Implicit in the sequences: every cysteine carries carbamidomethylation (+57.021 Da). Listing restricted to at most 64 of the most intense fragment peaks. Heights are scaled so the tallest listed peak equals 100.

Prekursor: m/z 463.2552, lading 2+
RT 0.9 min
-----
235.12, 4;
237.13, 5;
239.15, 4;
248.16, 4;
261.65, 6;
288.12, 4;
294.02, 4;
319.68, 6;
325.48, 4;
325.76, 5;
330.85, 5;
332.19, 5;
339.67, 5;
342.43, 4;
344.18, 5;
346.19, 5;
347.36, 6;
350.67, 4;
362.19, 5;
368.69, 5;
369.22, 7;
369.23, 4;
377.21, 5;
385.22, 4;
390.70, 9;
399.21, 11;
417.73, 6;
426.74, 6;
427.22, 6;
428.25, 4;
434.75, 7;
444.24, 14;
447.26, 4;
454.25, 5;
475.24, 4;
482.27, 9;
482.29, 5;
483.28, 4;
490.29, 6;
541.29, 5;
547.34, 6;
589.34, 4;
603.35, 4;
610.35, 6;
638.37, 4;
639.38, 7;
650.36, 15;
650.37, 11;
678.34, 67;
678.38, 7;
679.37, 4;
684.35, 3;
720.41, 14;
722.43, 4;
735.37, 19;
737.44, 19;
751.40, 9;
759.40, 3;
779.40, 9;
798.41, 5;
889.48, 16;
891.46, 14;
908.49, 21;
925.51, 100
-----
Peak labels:
* 248.16 = y2
* 339.67 = b6²⁺
* 369.23 = y6²⁺
* 385.22 = y3
* 427.22 = b4-NH3
* 434.75 = y7²⁺
* 444.24 = b4
* 454.25 = parent-H2O²⁺
* 482.27 = y4
* 490.29 = int. VRPH
* 541.29 = b5
* 638.37 = y5
* 678.34 = b6
* 720.41 = y6-NH3
* 737.44 = y6
* 751.40 = a7
* 779.40 = b7
* 925.51 = parent
Match: GMVRPHTK, 99%
Mods: none
Chemical formula: C39H68N14O10S
Error: -0.5 ppm
Share of listed intensity explained: 49%
Source protein: 3-hydroxydecanoyl-[acyl-carrier-protein] dehydratase (fabA, Q57A93)
Protein positions: 116-123
Order not fixed by the main ion series: none

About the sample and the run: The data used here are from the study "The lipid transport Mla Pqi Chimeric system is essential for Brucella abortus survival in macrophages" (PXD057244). The sample analysed here came from Brucella abortus. Sample conditions: material: cell lysate; extract: Strep-tag affinity pull-down of MpcA (MagStrep XT beads). Digestion enzyme: trypsin. Tandem mass spectra were obtained on timsTOF Pro.